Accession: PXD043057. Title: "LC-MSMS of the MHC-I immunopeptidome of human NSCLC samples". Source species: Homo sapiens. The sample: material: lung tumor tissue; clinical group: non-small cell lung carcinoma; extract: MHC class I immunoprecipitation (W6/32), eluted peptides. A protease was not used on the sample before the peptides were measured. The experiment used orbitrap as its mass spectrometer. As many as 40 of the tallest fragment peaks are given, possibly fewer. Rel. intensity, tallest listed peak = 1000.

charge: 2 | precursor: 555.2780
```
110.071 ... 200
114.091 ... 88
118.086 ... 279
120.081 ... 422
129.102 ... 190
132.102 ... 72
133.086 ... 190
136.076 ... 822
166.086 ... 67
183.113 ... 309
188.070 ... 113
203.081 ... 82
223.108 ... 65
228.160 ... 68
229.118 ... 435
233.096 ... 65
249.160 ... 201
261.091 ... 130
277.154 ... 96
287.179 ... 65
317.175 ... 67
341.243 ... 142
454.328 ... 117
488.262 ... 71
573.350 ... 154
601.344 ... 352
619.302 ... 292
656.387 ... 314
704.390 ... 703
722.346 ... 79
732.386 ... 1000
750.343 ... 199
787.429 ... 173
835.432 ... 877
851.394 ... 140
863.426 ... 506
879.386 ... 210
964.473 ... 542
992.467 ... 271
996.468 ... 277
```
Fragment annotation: {"118.086": "y1", "996.468": "y8", "601.344": "b5", "732.386": "b6", "863.426": "b7", "992.467": "b8", "229.118": "y2-H2O", "573.350": "a5", "704.390": "a6", "835.432": "a7", "964.473": "a8", "488.262": "internal PRSF", "619.302": "internal PRSFM", "750.343": "internal PRSFMM", "120.081": "immonium F"}
Possible identities:
- IPRSFMMEV	0.99
Modified residues: none
Precursor error: +0.5 ppm
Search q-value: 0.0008